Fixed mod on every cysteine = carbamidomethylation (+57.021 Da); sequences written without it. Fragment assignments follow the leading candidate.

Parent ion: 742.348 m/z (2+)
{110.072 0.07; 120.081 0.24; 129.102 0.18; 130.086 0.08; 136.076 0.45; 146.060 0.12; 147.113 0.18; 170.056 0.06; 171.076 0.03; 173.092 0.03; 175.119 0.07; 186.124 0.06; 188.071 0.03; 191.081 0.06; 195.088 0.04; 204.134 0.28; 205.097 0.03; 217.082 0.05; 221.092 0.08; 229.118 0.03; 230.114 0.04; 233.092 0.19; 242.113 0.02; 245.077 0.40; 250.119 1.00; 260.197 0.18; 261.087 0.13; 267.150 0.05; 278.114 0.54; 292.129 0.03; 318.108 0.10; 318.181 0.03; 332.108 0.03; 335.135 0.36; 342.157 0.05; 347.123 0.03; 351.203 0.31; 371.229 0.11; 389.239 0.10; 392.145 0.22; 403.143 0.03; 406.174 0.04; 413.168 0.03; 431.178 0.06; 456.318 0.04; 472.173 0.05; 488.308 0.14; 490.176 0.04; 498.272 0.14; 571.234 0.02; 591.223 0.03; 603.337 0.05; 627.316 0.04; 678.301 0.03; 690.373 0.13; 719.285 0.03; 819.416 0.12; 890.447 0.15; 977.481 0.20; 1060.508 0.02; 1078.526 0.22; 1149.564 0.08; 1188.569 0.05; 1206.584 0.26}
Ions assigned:
| m/z | ion |
|---|---|
| 147.11 | y1 +K |
| 260.20 | y2 +L |
| 389.24 | y3 +E |
| 488.31 | y4 +V |
| 603.34 | y5 +D |
| 690.37 | y6 +S |
| 819.42 | y7 +E |
| 890.45 | y8 +A |
| 977.48 | y9 +S |
| 1078.53 | y10 +T |
| 1149.56 | y11 +A |
| 1206.58 | y12 +G |
| 278.11 | b2 +NY |
| 335.14 | b3 +G |
| 406.17 | b4 +A |
| 129.10 | y1-H2O |
| 130.09 | y1-NH3 |
| 371.23 | y3-H2O |
| 1060.51 | y10-H2O |
| 1188.57 | y12-H2O |
| 261.09 | b2-NH3 |
| 318.11 | b3-NH3 |
| 250.12 | a2 |
| 173.09 | internal AT |
| 217.08 | internal ES |
| 221.09 | internal YG |
| 229.12 | internal VE |
| 230.11 | internal GAT |
| 292.13 | internal YGA |
| 332.11 | internal ESD |
| 431.18 | internal ESDV |
| 136.08 | Imm-Y |
Sequences that fit:
* NYGATSAESDVELK, high, 99%
Modifications: none
Elemental formula: C62H98N16O26
Calculated monoisotopic mass: 1482.6838 Da
Bonds covered: 12 of 13
Neutral mass: 1482.681 Da
Residues the ladder does not order: N1-Y2

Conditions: Organisms in this study: Spodoptera frugiperda and Trichoplusia ni. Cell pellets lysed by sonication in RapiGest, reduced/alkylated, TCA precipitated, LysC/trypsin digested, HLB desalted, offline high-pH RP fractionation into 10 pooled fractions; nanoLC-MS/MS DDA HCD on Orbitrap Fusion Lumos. Recorded for this sample: strain: Sf21; material: cells; extract: tryptic peptides, high pH reversed-phase prefractionated; method: MaxQuant Andromeda peak list, HCD FTMS. Protease: trypsin. Multiply charged fragments may be listed at their singly charged m/z, since the data were charge-deconvoluted.